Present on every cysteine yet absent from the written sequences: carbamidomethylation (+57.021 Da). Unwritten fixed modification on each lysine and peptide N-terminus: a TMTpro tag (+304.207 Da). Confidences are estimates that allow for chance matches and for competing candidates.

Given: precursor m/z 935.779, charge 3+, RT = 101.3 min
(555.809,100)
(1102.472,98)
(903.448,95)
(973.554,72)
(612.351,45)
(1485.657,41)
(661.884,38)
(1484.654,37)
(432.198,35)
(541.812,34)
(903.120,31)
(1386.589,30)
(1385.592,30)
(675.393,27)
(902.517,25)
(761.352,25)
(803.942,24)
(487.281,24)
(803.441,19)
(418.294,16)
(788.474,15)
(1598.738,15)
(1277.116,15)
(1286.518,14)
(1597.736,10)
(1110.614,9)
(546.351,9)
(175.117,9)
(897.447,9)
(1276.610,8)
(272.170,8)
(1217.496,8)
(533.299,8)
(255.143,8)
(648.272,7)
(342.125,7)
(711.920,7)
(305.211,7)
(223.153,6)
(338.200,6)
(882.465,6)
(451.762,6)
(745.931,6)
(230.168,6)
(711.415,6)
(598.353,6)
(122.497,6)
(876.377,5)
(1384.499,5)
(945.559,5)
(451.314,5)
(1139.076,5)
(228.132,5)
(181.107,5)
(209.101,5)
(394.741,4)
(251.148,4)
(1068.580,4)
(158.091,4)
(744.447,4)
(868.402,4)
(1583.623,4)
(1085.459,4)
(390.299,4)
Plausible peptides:
- LQELNAHIVVS[+79.9663]DPEDITDCPR | secure
Chemical formula: C110[13C]7H191N30[15N]2O43PS
Monoisotopic mass: 2804.3377 Da
Share of listed intensity explained: 85%
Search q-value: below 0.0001
Species: Homo sapiens
Observed mass: 2804.315 Da
Residues the ladder does not order: P13-E14, T17-D18
Explained peaks: b7++ (555.809), y9 (1102.472), precursor-H3PO4+++ iso1 (903.448), b6 (973.554), b8++ (612.351), y13-H3PO4 iso1 (1485.657), b9++ (661.884), y13-H3PO4 (1484.654), y3 (432.198), precursor-H3PO4+++ (903.120), y12-H3PO4 iso1 (1386.589), y12-H3PO4 (1385.592), b3 (675.393), b5 (902.517), y6 (761.352), b12-H3PO4++ iso1 (803.942), b12-H3PO4++ (803.441), b1 (418.294), b4 (788.474), y14-H3PO4 iso1 (1598.738), y11-H3PO4 (1286.518), y14-H3PO4 (1597.736), b7 (1110.614), b2 (546.351), y1 (175.117), y2 (272.170), y10 (1217.496), y2-NH3 (255.143), y5 (648.272), internal DPE (342.125), b10++ iso1 (711.920), intact tag (305.211), internal HI-CO (223.153), b11-H3PO4++ (745.931), b10++ (711.415), y7 (876.377), y11 (1384.499), a6 (945.559), internal LN (228.132), internal AH-CO (181.107), internal AH (209.101), internal HI (251.148), y1-NH3 (158.091), a1 (390.299)

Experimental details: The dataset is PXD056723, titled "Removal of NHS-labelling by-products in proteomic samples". The study's record names Homo sapiens and Bos taurus. Sample details: strain: Expi293; material: cell line tryptic peptides; treatment: pooled quench conditions; extract: phosphopeptide enriched (Zr IMAC); pooled channels: Tris, hydroxylamine, methylamine quench. Digestion enzyme: trypsin. Acquired on Orbitrap Ascend with HCD.